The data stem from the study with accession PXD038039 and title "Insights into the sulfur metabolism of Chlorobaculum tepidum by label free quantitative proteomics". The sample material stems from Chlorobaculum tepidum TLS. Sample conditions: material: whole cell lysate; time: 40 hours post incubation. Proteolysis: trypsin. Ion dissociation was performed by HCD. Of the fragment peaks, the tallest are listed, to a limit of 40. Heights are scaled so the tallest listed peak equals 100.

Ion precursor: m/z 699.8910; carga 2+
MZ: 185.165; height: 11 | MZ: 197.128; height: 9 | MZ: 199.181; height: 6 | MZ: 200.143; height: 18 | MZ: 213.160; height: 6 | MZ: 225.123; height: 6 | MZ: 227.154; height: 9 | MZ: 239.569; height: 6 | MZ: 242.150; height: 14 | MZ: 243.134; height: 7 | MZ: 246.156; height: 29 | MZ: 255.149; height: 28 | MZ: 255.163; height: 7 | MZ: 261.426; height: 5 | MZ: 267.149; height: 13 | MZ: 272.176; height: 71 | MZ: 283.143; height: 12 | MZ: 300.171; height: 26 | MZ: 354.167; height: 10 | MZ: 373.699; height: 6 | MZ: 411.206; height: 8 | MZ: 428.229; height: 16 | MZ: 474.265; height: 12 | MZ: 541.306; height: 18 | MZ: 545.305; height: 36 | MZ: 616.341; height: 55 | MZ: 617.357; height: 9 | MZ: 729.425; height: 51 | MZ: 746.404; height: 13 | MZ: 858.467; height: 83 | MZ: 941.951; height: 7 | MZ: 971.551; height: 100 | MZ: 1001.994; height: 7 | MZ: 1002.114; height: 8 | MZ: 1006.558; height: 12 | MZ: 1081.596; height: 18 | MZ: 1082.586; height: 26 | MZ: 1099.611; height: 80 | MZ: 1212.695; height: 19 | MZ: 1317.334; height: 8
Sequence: WLQLEIAAVEAR
Match probability: 0.99
Formula: C64H103N17O18; Mass error: +0.5 ppm; From protein: Adenylosuccinate lyase (purB, Q8KDQ6); Protein's organism: Chlorobaculum tepidum; Observed mass: 1397.767 Da; Order not fixed by the main ion series: V9-E10, A11-R12
Interpreted peaks:
mz,ion
246.156,y2
474.265,y4
545.305,y5
616.341,y6
729.425,y7
858.467,y8
971.551,y9
1099.611,y10
1212.695,y11
300.171,b2
428.229,b3
1081.596,y10-H2O
1082.586,y10-NH3
411.206,b3-NH3
272.176,a2
225.123,internal LE-H2O
242.150,internal LQ
243.134,internal LE